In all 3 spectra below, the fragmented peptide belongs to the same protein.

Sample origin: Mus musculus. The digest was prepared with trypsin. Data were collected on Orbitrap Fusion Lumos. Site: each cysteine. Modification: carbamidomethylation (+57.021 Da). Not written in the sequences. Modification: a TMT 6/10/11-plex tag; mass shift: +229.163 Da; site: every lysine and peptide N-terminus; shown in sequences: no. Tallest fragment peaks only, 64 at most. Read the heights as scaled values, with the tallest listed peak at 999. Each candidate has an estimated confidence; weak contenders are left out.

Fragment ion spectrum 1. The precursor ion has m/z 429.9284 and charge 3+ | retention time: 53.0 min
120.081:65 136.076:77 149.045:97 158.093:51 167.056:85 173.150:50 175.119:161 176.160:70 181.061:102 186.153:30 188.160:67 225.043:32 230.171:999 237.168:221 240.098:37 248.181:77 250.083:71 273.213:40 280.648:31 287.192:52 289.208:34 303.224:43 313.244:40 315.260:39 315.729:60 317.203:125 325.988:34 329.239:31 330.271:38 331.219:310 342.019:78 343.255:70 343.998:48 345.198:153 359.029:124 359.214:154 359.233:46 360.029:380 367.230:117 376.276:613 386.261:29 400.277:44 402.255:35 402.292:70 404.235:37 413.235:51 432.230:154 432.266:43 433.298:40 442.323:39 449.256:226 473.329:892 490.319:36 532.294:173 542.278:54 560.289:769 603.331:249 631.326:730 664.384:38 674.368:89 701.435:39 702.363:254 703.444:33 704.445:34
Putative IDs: {"DSQAALPK": "99%"}
Labelled peaks: 230.171 = intact tag, 473.329 = y2, 560.289 = b3, 631.326 = b4, 376.276 = y1, 702.363 = b5, 603.331 = a4, 237.168 = y2(2+), 532.294 = a3, 432.230 = b2, 345.198 = b1, 317.203 = a1, 674.368 = a5, 542.278 = b3-H2O, 404.235 = a2

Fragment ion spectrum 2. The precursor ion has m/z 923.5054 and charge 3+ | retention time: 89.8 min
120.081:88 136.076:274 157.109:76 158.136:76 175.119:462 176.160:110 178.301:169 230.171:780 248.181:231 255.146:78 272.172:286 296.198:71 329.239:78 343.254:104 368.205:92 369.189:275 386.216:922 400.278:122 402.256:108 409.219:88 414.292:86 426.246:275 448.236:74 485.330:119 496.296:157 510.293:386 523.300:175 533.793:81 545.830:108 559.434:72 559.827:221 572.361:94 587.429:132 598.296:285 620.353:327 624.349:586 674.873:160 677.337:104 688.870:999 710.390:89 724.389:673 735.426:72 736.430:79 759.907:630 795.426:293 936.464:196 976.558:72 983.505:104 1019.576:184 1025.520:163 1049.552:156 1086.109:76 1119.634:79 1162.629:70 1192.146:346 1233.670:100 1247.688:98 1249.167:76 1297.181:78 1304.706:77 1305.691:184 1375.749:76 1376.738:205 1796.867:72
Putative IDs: {"KSESEVEEAAAIIAQRPDNPR": "99%"}
Labelled peaks: 688.870 = b8(2+), 386.216 = y3, 230.171 = intact tag, 724.389 = b9(2+), 759.907 = b10(2+), 624.349 = b7(2+), 175.119 = y1, 510.293 = b5(2+), 1192.146 = b18(2+), 795.426 = b11(2+), 272.172 = y2, 598.296 = y5, 369.189 = y3-NH3, 559.827 = b6(2+), 1376.738 = b8, 936.464 = y8-NH3, 1019.576 = b5, 1049.552 = y9-NH3, 587.429 = b1, 402.256 = b3(2+), 983.505 = y18(2+), 1233.670 = y11-NH3, 1247.688 = b7, 368.205 = y3-H2O, 533.793 = y9(2+), 255.146 = y2-NH3, 1304.706 = y12-NH3, 1086.109 = b16(2+), 1249.167 = b19(2+), 157.109 = y1-H2O, 1375.749 = y13-NH3, 559.434 = a1, 1162.629 = y10-NH3

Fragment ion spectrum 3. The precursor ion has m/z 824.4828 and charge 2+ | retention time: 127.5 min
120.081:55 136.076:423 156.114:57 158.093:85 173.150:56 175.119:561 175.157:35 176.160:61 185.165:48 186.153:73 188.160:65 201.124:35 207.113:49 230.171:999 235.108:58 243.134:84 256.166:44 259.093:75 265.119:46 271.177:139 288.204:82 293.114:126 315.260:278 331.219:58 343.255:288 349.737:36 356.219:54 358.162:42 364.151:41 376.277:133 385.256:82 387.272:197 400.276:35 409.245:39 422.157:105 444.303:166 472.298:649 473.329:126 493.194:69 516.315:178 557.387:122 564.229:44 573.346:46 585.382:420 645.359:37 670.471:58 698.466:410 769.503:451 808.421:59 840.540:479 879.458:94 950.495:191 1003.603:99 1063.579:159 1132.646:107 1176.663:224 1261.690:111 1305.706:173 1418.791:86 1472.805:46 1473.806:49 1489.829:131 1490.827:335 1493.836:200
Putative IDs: {"LELLAAYEEVIR": "99%"}
Labelled peaks: 230.171 = intact tag, 472.298 = b2, 175.119 = y1, 840.540 = b6, 769.503 = b5, 136.076 = immonium Y, 585.382 = b3, 698.466 = b4, 343.255 = b1, 315.260 = a1, 1176.663 = y10, 387.272 = y3, 950.495 = y8, 516.315 = y4, 1305.706 = y11, 444.303 = a2, 1063.579 = y9, 271.177 = y2-NH3, 293.114 = internal YE, 557.387 = a3, 1261.690 = b9, 1132.646 = b8, 422.157 = internal YEE, 1003.603 = b7, 879.458 = y7, 158.093 = y1-NH3, 243.134 = internal EL, 288.204 = y2, 259.093 = internal EE, 493.194 = internal AYEE, 808.421 = y6, 235.108 = internal AY, 670.471 = a4, 356.219 = internal ELL, 207.113 = internal AY-CO, 265.119 = internal YE-CO, 256.166 = internal LAA, 358.162 = internal EEV, 364.151 = internal AYE, 645.359 = y5

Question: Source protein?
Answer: Drebrin (Dbn1, Q9QXS6).

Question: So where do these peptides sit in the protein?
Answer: LELLAAYEEVIR (11-22), DSQAALPK (72-79), KSESEVEEAAAIIAQRPDNPR (271-291).

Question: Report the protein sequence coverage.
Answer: Covered: 41 of 706 residues = 6%.